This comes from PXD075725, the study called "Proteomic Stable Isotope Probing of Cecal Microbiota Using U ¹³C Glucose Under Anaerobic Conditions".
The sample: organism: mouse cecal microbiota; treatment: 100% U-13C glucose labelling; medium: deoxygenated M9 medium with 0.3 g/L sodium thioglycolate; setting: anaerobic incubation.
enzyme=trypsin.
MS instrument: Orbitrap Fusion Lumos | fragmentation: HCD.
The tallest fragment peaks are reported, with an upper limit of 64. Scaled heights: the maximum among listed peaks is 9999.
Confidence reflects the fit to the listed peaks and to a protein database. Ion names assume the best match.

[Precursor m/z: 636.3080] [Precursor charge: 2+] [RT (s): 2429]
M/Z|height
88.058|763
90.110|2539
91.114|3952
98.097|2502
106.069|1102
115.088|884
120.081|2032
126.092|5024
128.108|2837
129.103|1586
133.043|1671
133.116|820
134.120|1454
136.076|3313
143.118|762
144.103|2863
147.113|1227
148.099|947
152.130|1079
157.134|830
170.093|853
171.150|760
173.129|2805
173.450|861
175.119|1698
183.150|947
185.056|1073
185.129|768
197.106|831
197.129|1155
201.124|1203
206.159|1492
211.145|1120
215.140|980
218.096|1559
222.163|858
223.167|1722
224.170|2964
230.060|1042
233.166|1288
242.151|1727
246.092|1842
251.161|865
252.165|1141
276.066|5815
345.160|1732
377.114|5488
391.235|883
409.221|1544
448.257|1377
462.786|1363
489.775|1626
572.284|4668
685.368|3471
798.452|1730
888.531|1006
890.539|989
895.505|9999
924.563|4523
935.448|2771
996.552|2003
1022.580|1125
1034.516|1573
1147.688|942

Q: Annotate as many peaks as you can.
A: 895.505 y7 | 276.066 b2 | 377.114 b3 | 572.284 y4 | 685.368 y5 | 136.076 Y immonium | 996.552 y8 | 798.452 y6 | 175.119 y1 | 133.043 a1 | 489.775 y8-H2O^2+ | 409.221 y3 | 448.257 y7^2+

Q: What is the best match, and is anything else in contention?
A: C(cam)DTPLIYYAR
Est. probability: 0.99

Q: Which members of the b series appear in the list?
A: b2 and b3.

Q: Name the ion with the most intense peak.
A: The m/z 895.505 peak is y7, meaning the last 7 residues (PLIYYAR), charge 1+.

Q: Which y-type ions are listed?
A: y1, y3, y4, y5, y6, y7 and y8.